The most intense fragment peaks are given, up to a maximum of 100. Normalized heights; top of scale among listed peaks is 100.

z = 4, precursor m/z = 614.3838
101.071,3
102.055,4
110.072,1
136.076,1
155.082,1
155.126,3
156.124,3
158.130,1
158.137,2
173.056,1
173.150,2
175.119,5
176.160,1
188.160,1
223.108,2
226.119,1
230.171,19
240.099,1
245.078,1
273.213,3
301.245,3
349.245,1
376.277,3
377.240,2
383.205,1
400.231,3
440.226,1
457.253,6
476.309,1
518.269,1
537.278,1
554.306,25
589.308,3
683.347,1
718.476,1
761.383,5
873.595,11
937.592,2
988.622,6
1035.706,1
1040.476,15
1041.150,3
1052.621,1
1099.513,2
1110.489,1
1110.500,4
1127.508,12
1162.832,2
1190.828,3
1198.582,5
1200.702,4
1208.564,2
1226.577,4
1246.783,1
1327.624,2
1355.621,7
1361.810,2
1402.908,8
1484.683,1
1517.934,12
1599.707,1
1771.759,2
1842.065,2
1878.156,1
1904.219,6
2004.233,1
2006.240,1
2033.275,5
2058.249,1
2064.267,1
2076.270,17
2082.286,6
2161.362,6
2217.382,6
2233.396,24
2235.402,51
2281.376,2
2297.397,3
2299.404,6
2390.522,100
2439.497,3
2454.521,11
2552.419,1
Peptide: [+229.1629]-FVK[+229.1629]K[+229.1629]PDDGK[+229.1629]M[+15.9949]K[+229.1629]
Chance of being right: 0.90
PTMs: a TMT 6/10/11-plex tag on the N-terminus, a TMT 6/10/11-plex tag on K3, a TMT 6/10/11-plex tag on K4, a TMT 6/10/11-plex tag on K9, oxidation on M10 and a TMT 6/10/11-plex tag on K11
Chemical formula: C98[13C]20H197N20[15N]5O27S
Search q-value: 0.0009
Neutral mass: 2453.506 Da
Marked peaks:
- y1, 376.28
- y4, 937.59
- y5, 1052.62
- b1, 377.24
- b2, 476.31
- b4, 1190.83
- b6, 1402.91
- b7, 1517.93
- y4-CH4SO, 873.60
- y5-CH4SO, 988.62
- y7-CH4SO, 1200.70
- a1, 349.25
- a4, 1162.83
- precursor, 2454.52
- whole tag, 230.17

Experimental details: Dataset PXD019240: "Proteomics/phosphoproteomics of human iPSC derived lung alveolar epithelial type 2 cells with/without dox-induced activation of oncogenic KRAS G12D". The sample derives from Homo sapiens. The sample: strain: iPSC line with NKX2-1 GFP and SFTPC tdTomato reporters; material: iPSC-derived alveolar epithelial type 2 cells; genotype: doxycycline-inducible KRAS G12D in AAVS1; extract: whole proteome; tmt mix: doxycycline vs vehicle. Cleavage enzyme: trypsin. Instrument | Q Exactive HF-X. Multiply charged fragments may be listed at their singly charged m/z, since the data were charge-deconvoluted.